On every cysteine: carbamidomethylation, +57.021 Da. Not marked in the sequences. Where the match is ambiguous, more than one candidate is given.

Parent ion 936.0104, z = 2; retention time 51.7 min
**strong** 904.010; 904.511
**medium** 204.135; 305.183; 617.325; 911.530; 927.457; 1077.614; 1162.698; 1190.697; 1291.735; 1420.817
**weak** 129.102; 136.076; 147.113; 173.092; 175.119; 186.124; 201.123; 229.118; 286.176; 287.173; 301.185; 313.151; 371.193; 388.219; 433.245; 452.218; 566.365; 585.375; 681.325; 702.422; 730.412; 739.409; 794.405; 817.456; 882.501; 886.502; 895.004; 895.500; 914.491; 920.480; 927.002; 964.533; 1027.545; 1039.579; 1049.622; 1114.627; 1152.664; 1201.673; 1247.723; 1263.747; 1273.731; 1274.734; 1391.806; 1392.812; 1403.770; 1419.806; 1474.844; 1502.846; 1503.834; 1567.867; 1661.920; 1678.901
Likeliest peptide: TALFIRDFLITQM(+15.99)TGK - very strong
PTMs: oxidation on M13
Elemental formula: C85H139N21O24S
Monoisotopic mass: 1870.0023 Da
Intensity explained: 71%
Bond coverage: 13 of 15
From protein: Large ribosomal subunit protein mL44 (MRPL44, Q9H9J2)
Residues: 211-226
Protein's organism: Homo sapiens
Neutral mass: 1870.006 Da
Residues whose order the peaks leave open: T1-A2, I5-R6
Peak assignments: 129.102 y1-H2O+, 147.113 y1+, 173.092 b2+, 186.124 y2-H2O+, 204.135 y2+, 286.176 b3+, 287.173 y3-H2O+, 305.183 y3+, 388.219 y4-CH4SO+, 433.245 b4+, 452.218 y4+, 617.325 y6-CH4SO+, 681.325 y6+, 702.422 b6+, 730.412 y7-CH4SO+, 794.405 y7+, 817.456 b7+, 904.010 p-CH4SO++, 904.511 p-CH4SO++ M+1, 927.002 p-H2O++, 964.533 b8+, 1049.622 a9+, 1077.614 b9+, 1162.698 a10+, 1190.697 b10+, 1263.747 a11+, 1273.731 b11-H2O+, 1274.734 b11-NH3+, 1291.735 b11+, 1391.806 a12+, 1419.806 b12+, 1420.817 b12+ M+1, 1502.846 b13-CH4SO+

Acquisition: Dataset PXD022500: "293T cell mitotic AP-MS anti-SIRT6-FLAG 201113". Material from Homo sapiens was analysed. Recorded for this sample: strain: HEK293T; material: cells; treatment: paclitaxel (mitotic arrest); time: mitosis; medium: DMEM with 10% fetal bovine serum; extract: anti-FLAG immunoprecipitation, in-gel digest. The enzyme used for digestion was trypsin. The measurements used Q Exactive HF as the mass spectrometer and HCD for fragmentation.